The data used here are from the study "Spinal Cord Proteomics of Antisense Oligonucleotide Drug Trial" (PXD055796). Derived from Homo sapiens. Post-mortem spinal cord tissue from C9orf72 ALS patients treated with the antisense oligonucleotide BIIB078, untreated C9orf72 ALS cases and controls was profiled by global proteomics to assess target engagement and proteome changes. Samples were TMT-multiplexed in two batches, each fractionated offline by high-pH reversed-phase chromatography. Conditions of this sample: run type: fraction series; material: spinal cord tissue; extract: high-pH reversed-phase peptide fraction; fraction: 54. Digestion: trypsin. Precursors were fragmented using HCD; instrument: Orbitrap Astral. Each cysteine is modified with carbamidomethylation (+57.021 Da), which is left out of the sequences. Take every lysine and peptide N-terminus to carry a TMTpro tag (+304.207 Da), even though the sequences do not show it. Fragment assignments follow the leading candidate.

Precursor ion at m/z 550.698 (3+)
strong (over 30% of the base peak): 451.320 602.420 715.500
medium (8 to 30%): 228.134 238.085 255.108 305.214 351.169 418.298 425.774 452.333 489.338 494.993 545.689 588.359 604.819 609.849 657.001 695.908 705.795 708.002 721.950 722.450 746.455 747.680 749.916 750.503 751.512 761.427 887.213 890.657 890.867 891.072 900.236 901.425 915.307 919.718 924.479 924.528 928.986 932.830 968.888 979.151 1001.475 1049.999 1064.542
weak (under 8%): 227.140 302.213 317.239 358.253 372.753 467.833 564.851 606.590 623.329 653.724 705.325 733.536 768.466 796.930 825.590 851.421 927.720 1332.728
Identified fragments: y1 = 451.32; y4 = 750.50; b1 = 418.30; b2 = 489.34; b3 = 602.42; b4 = 715.50; intact tag = 305.21
Candidates:
1. LALLNASLVK [99%]
Molecular formula: C64[13C]14H138N14[15N]4O19; Calculated mass: 1649.0737 Da; Precursor neutral mass: 1649.072 Da